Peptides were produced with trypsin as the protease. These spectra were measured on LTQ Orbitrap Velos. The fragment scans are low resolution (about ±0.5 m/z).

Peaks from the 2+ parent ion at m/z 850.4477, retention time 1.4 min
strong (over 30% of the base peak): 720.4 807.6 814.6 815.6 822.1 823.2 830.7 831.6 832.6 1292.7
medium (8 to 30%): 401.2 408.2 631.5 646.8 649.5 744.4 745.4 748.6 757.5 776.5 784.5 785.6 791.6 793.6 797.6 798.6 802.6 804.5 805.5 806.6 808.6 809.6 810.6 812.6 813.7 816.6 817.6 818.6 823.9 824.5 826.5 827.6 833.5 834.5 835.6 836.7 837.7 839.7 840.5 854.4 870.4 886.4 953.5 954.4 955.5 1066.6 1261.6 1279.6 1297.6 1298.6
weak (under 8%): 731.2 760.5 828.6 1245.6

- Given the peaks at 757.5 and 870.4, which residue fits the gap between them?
  Gap: 112.9 | Match: leucine or isoleucine (L/I) | Residue mass: 113.1

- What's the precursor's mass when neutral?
  1698.881 Da, where the mass equals 2 times (m/z − 1.00728).

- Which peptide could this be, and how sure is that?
  MEFPEPVISLAIEPK
Estimated probability: 98%

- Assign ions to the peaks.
    408.2 b3
  720.4 y13²⁺
  731.2 b6
  757.5 y7
  870.4 y8
  1066.6 y10
  1292.7 y12

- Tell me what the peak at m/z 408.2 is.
  That's b3 at m/z 408.2, in other words the first 3 residues (MEF), charge 1+.

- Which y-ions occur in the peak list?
  y7, y8, y10, y12 and y13.

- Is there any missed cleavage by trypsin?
  Count: 0.